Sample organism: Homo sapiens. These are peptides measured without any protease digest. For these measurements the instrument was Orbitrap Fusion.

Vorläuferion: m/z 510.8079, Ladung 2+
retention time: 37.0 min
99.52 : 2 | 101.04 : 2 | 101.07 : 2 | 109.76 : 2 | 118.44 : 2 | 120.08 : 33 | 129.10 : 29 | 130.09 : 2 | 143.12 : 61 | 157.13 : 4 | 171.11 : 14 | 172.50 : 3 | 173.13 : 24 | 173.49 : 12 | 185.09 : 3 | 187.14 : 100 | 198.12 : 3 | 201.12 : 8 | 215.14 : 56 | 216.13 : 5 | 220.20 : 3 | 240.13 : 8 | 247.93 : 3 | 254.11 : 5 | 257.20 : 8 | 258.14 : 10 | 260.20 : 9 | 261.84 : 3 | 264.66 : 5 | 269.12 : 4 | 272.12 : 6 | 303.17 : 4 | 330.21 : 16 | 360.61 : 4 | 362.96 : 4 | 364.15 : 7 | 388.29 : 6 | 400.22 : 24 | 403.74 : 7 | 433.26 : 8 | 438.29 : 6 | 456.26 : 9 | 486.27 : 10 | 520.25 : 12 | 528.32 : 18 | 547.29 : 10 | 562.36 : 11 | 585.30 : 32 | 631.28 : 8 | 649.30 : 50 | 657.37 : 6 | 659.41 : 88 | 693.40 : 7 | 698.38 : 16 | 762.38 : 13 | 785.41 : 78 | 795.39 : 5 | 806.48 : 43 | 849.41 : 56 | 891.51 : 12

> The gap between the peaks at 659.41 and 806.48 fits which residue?
Gap 147.07: phenylalanine (F), residue mass 147.07.

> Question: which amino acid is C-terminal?
The residue is leucine or isoleucine (L/I).

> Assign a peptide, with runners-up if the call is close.
TLFPSSKKL - 0.98

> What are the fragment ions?
y2+ 260.20
y3+ 388.29
y5+ 562.36
y6+ 659.41
y6++ 330.21
y7+ 806.48
y7++ 403.74
b2+ 215.14
a2+ 187.14
internal PSS-H2O 254.11
internal PSS 272.12
internal SSK 303.17
internal PSSK 400.22
internal PSSKK 528.32
immonium F 120.08

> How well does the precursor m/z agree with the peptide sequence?
The calculated m/z is 510.8080, so the error is -0.3 ppm.

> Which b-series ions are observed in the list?
b2.